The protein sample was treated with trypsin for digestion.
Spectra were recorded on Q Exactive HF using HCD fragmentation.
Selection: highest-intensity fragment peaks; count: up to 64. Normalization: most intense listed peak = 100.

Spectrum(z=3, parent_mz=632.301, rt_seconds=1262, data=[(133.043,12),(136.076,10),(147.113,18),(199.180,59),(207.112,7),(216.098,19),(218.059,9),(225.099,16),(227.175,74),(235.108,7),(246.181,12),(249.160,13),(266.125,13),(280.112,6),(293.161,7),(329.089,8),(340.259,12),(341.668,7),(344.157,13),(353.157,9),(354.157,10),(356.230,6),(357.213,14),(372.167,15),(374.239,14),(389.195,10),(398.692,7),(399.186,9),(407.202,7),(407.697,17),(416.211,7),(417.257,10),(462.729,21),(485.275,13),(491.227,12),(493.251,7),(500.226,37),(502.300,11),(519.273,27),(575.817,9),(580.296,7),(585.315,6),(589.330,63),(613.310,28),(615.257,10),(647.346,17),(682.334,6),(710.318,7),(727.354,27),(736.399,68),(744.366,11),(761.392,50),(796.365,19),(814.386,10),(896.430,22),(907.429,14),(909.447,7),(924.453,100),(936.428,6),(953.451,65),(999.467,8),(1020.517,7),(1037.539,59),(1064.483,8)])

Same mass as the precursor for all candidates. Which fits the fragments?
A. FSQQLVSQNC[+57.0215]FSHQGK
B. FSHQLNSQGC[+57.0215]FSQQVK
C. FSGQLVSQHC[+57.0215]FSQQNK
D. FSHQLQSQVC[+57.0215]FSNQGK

Answer B: FSHQLNSQGC[+57.0215]FSQQVK. Matched b and y ions per candidate: 3 for A, 16 for B, 2 for C and 5 for D.

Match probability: 99%
Annotated peaks: 133.04 imm. C(cam), 147.11 y1, 207.11 a2, 216.10 internal-SQ, 218.06 internal-GC[+57.0215], 225.10 internal-SH, 235.11 b2, 246.18 y2, 266.13 internal-HQ, 344.16 internal-SQQ, 353.16 internal-SHQ, 354.16 b3-H2O, 356.23 y3-H2O, 357.21 y3-NH3, 372.17 b3, 374.24 y3, 398.69 b7-H2O^2, 399.19 b7-NH3^2, 407.70 b7^2, 485.28 y4-NH3, 491.23 b9-H2O^2, 493.25 internal-HQLN, 500.23 b4, 502.30 y4, 585.32 a5, 589.33 y5, 613.31 b5, 727.35 b6, 736.40 y6, 814.39 b7, 896.43 y7, 936.43 y8-NH3, 953.45 y8, 999.47 b9, 1064.48 y9-NH3